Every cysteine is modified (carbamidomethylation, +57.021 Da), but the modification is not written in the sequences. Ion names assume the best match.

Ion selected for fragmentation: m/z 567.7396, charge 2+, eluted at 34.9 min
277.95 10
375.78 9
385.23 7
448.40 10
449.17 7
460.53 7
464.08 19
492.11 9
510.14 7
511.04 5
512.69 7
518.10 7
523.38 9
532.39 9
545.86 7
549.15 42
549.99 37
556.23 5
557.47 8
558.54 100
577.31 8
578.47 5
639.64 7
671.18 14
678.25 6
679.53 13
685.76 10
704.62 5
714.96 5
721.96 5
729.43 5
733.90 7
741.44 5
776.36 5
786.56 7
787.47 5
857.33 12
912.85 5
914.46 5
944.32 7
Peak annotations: y3 (277.95), y5 (464.08), y8 (776.36), b6 (671.18), b8 (857.33), b9 (944.32), precursor-H2O++ (558.54)
Interpretation: NFPPSQDASGD
Estimated confidence: 0.98
Alternative assignments: none in contention
Modifications: none
Formula: C47H67N13O20
Calculated mass: 1133.4625 Da
Error: +1.9 ppm
Cleavages seen: 4 of 10
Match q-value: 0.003
Peptide ends: one end was not made by the enzyme
Stretches of unproven order: N1-P3, P4-Q6, D7-A8, G10-D11

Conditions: Sample: Homo sapiens. The sample: run type: fraction series; strain: OECM-1 and SCC4 cell lysate (mixed); material: antigens immunoprecipitated with salivary IgA; treatment: pull-down with pooled salivary IgA (peptide M beads); extract: SDS-PAGE in-gel tryptic digest; fraction: gel slice 10. Enzyme used for proteolysis: trypsin. Instrument = LTQ Orbitrap XL; fragmentation = CID. MS2 resolution: low (0.5 m/z tolerance).